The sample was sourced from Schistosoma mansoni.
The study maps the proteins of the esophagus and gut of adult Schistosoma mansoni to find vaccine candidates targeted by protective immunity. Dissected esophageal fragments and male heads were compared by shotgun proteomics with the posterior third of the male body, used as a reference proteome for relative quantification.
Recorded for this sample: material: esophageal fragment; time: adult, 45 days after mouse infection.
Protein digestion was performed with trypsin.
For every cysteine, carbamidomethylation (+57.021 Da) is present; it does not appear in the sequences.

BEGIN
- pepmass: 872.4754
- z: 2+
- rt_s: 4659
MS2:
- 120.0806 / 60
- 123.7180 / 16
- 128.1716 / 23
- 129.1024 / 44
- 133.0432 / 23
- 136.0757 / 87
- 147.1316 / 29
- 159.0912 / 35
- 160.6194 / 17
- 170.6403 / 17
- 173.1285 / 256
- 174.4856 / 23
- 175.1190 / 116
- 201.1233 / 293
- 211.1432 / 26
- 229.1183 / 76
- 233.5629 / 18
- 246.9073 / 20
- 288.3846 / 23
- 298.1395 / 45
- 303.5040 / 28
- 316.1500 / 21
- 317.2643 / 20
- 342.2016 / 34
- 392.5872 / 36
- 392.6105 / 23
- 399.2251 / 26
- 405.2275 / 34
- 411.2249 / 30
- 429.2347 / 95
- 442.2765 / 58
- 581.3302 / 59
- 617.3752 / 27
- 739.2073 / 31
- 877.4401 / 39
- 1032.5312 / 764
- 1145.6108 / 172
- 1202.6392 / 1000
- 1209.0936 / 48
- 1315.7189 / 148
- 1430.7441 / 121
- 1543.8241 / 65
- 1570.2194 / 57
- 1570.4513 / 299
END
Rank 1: SLLDLGLCPSAVIMVR
Confidence in the match: 0.99
Modifications: only the fixed ones
Monoisotopic mass: 1742.9423 Da
Mass error: -3.5 ppm
Protein's organism: Schistosoma mansoni
Observed mass: 1742.936 Da
Residues whose order the peaks leave open: S1-L2, C8-A11, V12-I13, M14-V15
Peak annotations:
  133.0432 imm C(cam)
  173.1285 a2
  175.1190 y1
  201.1233 b2
  229.1183 LD internal
  342.2016 LLD internal
  399.2251 LDLG internal
  405.2275 y3
  411.2249 b4-18
  429.2347 b4
  581.3302 b6-18
  617.3752 y5
  1032.5312 y9
  1145.6108 y10
  1202.6392 y11
  1315.7189 y12
  1430.7441 y13
  1543.8241 y14